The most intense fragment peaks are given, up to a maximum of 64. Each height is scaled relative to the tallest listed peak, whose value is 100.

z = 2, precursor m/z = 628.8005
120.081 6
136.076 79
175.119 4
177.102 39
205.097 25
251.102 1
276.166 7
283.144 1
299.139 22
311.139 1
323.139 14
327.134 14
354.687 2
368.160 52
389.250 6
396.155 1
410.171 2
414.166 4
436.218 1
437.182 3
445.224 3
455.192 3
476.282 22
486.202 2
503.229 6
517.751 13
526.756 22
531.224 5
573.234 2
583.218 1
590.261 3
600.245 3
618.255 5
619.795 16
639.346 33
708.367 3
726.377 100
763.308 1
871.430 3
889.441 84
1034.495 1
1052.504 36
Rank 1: GFYYSYSLTR
Confidence in the match: 99%
Monoisotopic mass: 1255.5873 Da; Matched intensity: 96%; Backbone bonds with an ion: 8 of 9; Observed mass: 1255.586 Da
Interpreted peaks:
120.081 6 immonium F
136.076 79 immonium Y
175.119 4 y1
177.102 39 a2
205.097 25 b2
251.102 1 internal-YS
276.166 7 y2
283.144 1 internal-FY-CO
299.139 22 internal-YY-CO
311.139 1 internal-FY
323.139 14 n/a
327.134 14 internal-YY
354.687 2 y6-H2O(2+)
368.160 52 b3
389.250 6 y3
396.155 1 internal-YYS-H2O
410.171 2 n/a
414.166 4 internal-YYS
436.218 1 y7-H2O(2+)
437.182 3 n/a
445.224 3 y7(2+)
455.192 3 n/a
476.282 22 y4
486.202 2 n/a
503.229 6 a4
517.751 13 y8-H2O(2+)
526.756 22 y8(2+)
531.224 5 b4
573.234 2 n/a
583.218 1 n/a
590.261 3 a5
600.245 3 b5-H2O
618.255 5 b5
619.795 16 parent-H2O(2+)
639.346 33 y5
708.367 3 y6-H2O
726.377 100 y6
763.308 1 b6-H2O
871.430 3 y7-H2O
889.441 84 y7
1034.495 1 y8-H2O
1052.504 36 y8

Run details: Experimental condition: run type: standard. Dissociation method: HCD. Sample: chemically synthesised peptides.